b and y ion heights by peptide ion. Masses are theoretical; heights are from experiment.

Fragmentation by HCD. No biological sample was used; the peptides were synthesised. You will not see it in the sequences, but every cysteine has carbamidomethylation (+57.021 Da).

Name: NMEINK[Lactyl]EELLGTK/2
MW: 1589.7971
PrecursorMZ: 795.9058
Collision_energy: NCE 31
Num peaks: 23
147.113 422 y1
246.091 999 b2
248.160 128 y2
305.182 419 y3
375.133 673 b3
418.266 170 y4
488.217 100 b4
495.279 84 y8++
531.350 224 y5
552.301 16 y9++
587.276 19 b9++
602.260 6 b5
660.393 166 y6
672.329 39 b11++
789.435 425 y7
802.376 52 b6
931.419 20 b7
989.551 183 y8
1103.594 524 y9
1173.546 203 b9
1216.678 344 y10
1286.630 24 b10
1345.721 260 y11

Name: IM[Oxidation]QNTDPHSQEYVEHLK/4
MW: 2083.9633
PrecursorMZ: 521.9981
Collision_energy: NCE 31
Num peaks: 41
147.113 473 y1
199.132 61 y3++
260.197 783 y2
261.127 590 b2
263.653 45 y4++
313.187 227 y5++
389.185 181 b3
394.719 151 y6++
397.256 441 y3
423.879 32 y10+++
456.230 965 y11+++
477.211 12 b8++
503.228 217 b4
520.727 2 b9++
523.269 35 y8++
526.298 901 y4
566.269 21 y14+++
566.785 116 y9++
584.756 43 b10++
604.276 77 b5
609.265 40 b15+++
625.367 999 y5
635.315 314 y10++
646.960 32 b16+++
649.278 241 b11++
657.967 6 y16+++
683.841 911 y11++
719.303 343 b6
730.809 37 b12++
741.355 58 y12++
788.430 332 y6
791.878 111 y13++
844.865 5 b14++
848.900 110 y14++
917.473 78 y7
953.415 21 b8
986.447 7 y16++
1045.531 39 y8
1132.563 153 y9
1168.505 11 b10
1269.622 3 y10

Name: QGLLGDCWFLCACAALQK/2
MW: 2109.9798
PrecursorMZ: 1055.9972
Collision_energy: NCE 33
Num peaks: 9
147.113 485 y1
186.087 798 b2
275.171 509 y2
299.171 563 b3
850.373 999 y14++
921.428 100 y8
963.457 725 y16++
1034.512 76 y9
1190.566 407 b10

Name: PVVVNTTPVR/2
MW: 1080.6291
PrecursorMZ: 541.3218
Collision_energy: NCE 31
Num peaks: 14
175.119 346 y1
197.128 999 b2
274.187 22 y2
296.197 462 b3
371.240 115 y3
395.265 43 b4
472.288 70 y4
509.308 16 b5
573.336 130 y5
687.378 500 y6
711.404 10 b7
786.447 568 y7
885.515 797 y8
984.584 164 y9

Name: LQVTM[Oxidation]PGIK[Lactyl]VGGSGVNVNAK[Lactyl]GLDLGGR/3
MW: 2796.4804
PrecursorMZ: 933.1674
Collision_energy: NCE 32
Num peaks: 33
175.119 999 y1
232.140 100 y2
242.150 184 b2
289.162 150 y3
341.218 94 b3
402.246 108 y4
442.266 52 b4
444.251 9 y8++
517.273 76 y5
528.792 46 b9++
536.791 43 y10++
589.301 147 b5
630.357 77 y6
643.347 75 y12++
678.863 20 b13++
686.354 18 b6
687.378 230 y7
743.376 325 b7
764.908 47 y15++
793.418 22 y16++
813.930 39 b16++
887.495 89 y8
920.485 69 b18++
958.532 322 y9
1056.574 11 y21++
1056.576 11 b9
1072.575 331 y10
1084.573 13 b21++
1155.644 22 b10
1171.643 21 y11
1283.681 13 b25++
1285.686 17 y12
1441.776 66 y14

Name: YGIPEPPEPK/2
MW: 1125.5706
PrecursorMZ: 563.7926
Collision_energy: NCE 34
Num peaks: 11
147.113 159 y1
221.092 190 b2
244.166 143 y2
284.160 47 y5++
397.208 146 y7++
431.229 25 b4
470.261 48 y4
567.314 999 y5
696.356 51 y6
793.409 530 y7
963.515 26 y9

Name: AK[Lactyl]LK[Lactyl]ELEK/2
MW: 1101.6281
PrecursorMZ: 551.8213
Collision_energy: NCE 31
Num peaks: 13
147.113 304 y1
272.160 625 b2
276.155 124 y2
385.245 88 b3
389.239 150 y3
416.245 33 y6++
516.303 185 y7++
518.282 161 y4
585.361 21 b4
714.403 64 b5
718.398 707 y5
831.482 999 y6
1031.598 51 y7

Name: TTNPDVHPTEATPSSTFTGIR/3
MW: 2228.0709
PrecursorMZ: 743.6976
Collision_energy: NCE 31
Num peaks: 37
175.119 999 y1
203.103 354 b2
288.203 22 y2
317.146 39 b3
345.224 35 y3
446.272 71 y4
482.230 20 b9++
483.256 268 y9++
529.225 35 b5
533.780 42 y10++
569.299 15 y11++
582.270 37 b11++
593.341 109 y5
628.294 11 b6
694.388 70 y6
732.870 39 y14++
765.353 44 b7
781.420 133 y7
801.400 134 y15++
850.934 45 y16++
862.405 11 b8
868.452 158 y8
892.410 29 b17++
908.447 44 y17++
956.974 263 y18++
963.453 10 b9
965.505 498 y9
971.445 4 b19++
1013.995 64 y19++
1066.553 51 y10
1092.496 16 b10
1137.590 48 y11
1163.533 44 b11
1264.580 55 b12
1266.632 18 y12
1367.680 3 y13
1464.733 193 y14

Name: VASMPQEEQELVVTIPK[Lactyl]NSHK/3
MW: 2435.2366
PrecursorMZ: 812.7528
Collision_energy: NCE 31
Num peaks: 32
147.113 261 y1
171.113 310 b2
258.145 430 b3
389.185 97 b4
391.711 55 y6++
448.253 76 y7++
485.247 82 y4
498.777 66 y8++
548.311 160 y9++
614.297 20 b6
685.363 33 y5
718.909 32 y12++
782.416 999 y6
847.460 4 y14++
872.382 67 b8
895.500 98 y7
911.981 21 y15++
976.010 13 y16++
996.547 224 y8
1000.440 24 b9
1024.537 168 y17++
1033.527 21 b18++
1095.616 215 y9
1129.483 73 b10
1145.573 4 b20++
1169.091 40 y20++
1194.684 60 y10
1242.567 9 b11
1307.768 47 y11
1341.635 40 b12
1436.811 20 y12
1564.869 12 y13

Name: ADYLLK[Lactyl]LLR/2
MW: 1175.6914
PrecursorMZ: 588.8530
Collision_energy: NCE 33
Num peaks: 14
175.119 263 y1
187.071 95 b2
288.203 153 y2
350.135 374 b3
357.747 35 y5++
401.287 220 y3
414.289 20 y6++
463.219 65 b4
576.303 27 b5
601.403 583 y4
714.487 999 y5
827.571 477 y6
990.635 193 y7
1105.662 45 y8

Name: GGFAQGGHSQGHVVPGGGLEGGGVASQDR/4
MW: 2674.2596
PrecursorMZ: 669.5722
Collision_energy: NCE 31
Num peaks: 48
115.050 55 b2
175.119 236 y1
262.119 46 b3
288.640 8 y5++
290.146 72 y2
333.156 39 b4
338.175 48 y6++
400.178 20 b9++
418.204 88 y3
423.707 11 y9++
491.904 27 b16+++
505.237 399 y4
561.247 65 b12++
576.274 999 y5
610.781 82 b13++
629.635 27 b21+++
648.642 58 b22+++
660.316 259 b14++
675.342 66 y6
708.842 6 b15++
712.316 14 b8
728.363 5 y16++
732.363 153 y7
737.353 16 b16++
765.863 42 b17++
789.385 147 y8
794.374 560 b18++
799.348 18 b9
805.390 18 y26+++
834.390 117 b28+++
846.406 390 y9
850.916 231 b19++
915.438 12 b20++
927.407 4 b10
943.948 4 b21++
972.459 8 b22++
975.449 63 y10
984.428 29 b11
1000.970 154 b23++
1050.504 11 b24++
1051.012 9 y22++
1121.487 6 b12
1193.568 18 b27++
1202.576 3 y13
1220.556 21 b13
1319.624 209 b14
1356.650 4 y15
1473.698 6 b16